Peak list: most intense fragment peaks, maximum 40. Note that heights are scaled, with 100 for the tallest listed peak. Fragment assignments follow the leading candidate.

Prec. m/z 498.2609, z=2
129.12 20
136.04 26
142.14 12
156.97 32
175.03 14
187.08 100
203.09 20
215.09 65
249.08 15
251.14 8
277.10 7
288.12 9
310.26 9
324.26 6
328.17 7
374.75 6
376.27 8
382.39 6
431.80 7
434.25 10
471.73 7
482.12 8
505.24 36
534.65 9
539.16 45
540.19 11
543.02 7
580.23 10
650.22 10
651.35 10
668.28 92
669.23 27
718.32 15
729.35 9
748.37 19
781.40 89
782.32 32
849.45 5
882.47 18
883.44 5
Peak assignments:
y1: 175.03
y4: 482.12
y5: 539.16
y6: 668.28
y7: 781.40
y8: 882.47
b2: 215.09
b3: 328.17
y1-H2O: 156.97
y6-H2O: 650.22
y7-H2O 2+: 382.39
b3-H2O: 310.26
a2: 187.08
Y immonium: 136.04
y5 isotope: 540.19
y6 isotope: 669.23
y7 isotope: 782.32
y8 isotope: 883.44
Likeliest peptide: LTLEGGSYR
Match confidence: 0.99
PTMs: none
Monoisotopic mass: 994.5084 Da
Precursor error: -1.1 ppm
Explained intensity: 70%
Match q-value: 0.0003
From protein: Kalirin (Kalrn, A2CG49)
Observed mass: 994.507 Da

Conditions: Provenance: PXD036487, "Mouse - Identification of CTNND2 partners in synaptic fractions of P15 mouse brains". organism=Mus musculus. Experimental condition: strain: Swiss; material: brain synaptic membrane fraction; time: postnatal day 15. Proteins were cut into peptides with trypsin. These are HCD spectra acquired on Orbitrap Fusion. Fragment m/z values are accurate only to about 0.5.